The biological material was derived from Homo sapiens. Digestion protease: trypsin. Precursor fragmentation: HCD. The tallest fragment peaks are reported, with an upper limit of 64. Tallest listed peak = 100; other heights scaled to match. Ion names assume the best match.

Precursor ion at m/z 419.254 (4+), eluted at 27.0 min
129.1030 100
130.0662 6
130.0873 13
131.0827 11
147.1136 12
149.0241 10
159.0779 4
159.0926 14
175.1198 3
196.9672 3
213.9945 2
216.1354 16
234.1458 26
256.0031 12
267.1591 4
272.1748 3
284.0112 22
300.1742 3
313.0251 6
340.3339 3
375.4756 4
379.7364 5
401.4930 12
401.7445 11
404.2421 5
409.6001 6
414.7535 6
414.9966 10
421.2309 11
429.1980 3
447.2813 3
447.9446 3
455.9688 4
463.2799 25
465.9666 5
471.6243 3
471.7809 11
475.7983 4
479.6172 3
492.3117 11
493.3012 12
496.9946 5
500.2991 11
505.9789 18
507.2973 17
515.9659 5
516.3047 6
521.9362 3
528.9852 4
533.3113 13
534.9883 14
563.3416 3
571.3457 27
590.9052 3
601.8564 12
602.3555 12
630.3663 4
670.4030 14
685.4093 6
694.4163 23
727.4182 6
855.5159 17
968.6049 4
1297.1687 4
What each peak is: 147.1136 -> y1 +K; 234.1458 -> y2 +S; 533.3113 -> y4 +IW; 267.1591 -> y4²⁺; 601.8564 -> y11²⁺; 694.4163 -> y13²⁺ +GK; 463.2799 -> y13³⁺; 505.9789 -> y14³⁺ +K; 379.7364 -> y14⁴⁺; 534.9883 -> y15³⁺ +S; 401.4930 -> y15⁴⁺; 159.0779 -> b2 +AS; 855.5159 -> b9; 471.7809 -> b10²⁺ +S; 507.2973 -> b11²⁺ +A; 571.3457 -> b12²⁺ +K; 129.1030 -> y1-H2O; 130.0873 -> y1-NH3; 216.1354 -> y2-H2O; 685.4093 -> y13-H2O²⁺; 131.0827 -> a2; 414.7535 -> precursor-H2O⁴⁺; 414.9966 -> precursor-NH3⁴⁺; 272.1748 -> IW-CO internal; 300.1742 -> IW internal; 159.0926 -> immonium W; 401.7445 -> y15⁴⁺ iso1; 602.3555 -> y11²⁺ iso1
Likeliest peptide: ASKGKGLRGSAKIWSK
Assignment confidence: 99%
Alternatives: none in contention
Mods: none
Theoretical neutral mass: 1672.9737 Da
Explained intensity: 67%
Cleavages seen: 10 of 15
Source protein: COP9 signalosome complex subunit 7a (COPS7A, Q9UBW8)
Position in protein: 258-273
Protein's organism: Homo sapiens
Precursor neutral mass: 1672.987 Da